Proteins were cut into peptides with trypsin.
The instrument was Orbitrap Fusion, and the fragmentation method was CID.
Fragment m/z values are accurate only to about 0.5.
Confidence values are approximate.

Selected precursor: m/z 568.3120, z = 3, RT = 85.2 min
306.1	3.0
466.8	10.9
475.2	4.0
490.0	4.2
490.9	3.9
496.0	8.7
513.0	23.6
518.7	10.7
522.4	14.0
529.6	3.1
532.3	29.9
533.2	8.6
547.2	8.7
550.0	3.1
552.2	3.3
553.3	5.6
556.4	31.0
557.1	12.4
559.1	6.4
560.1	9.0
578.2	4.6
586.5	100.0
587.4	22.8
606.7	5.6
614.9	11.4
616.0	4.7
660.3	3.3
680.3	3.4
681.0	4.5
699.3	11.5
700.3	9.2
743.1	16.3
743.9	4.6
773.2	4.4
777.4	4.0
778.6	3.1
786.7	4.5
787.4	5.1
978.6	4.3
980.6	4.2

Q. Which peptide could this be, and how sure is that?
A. (tmt)-NMPNK(tmt)QPESSL
Match probability: 99%
Other candidates: -

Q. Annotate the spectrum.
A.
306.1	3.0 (y3)
466.8	10.9 (?)
475.2	4.0 (b2)
490.0	4.2 (?)
490.9	3.9 (?)
496.0	8.7 (?)
513.0	23.6 (?)
518.7	10.7 (?)
522.4	14.0 (b5(2+))
529.6	3.1 (?)
532.3	29.9 (y5)
533.2	8.6 (y5 isotope)
547.2	8.7 (?)
550.0	3.1 (?)
552.2	3.3 (?)
553.3	5.6 (?)
556.4	31.0 (?)
557.1	12.4 (?)
559.1	6.4 (?)
560.1	9.0 (?)
578.2	4.6 (?)
586.5	100.0 (b6(2+))
587.4	22.8 (?)
606.7	5.6 (?)
614.9	11.4 (y9(2+))
616.0	4.7 (?)
660.3	3.3 (y6)
680.3	3.4 (?)
681.0	4.5 (?)
699.3	11.5 (b8(2+))
700.3	9.2 (?)
743.1	16.3 (b9(2+))
743.9	4.6 (?)
773.2	4.4 (?)
777.4	4.0 (?)
778.6	3.1 (?)
786.7	4.5 (b10(2+))
787.4	5.1 (?)
978.6	4.3 (?)
980.6	4.2 (?)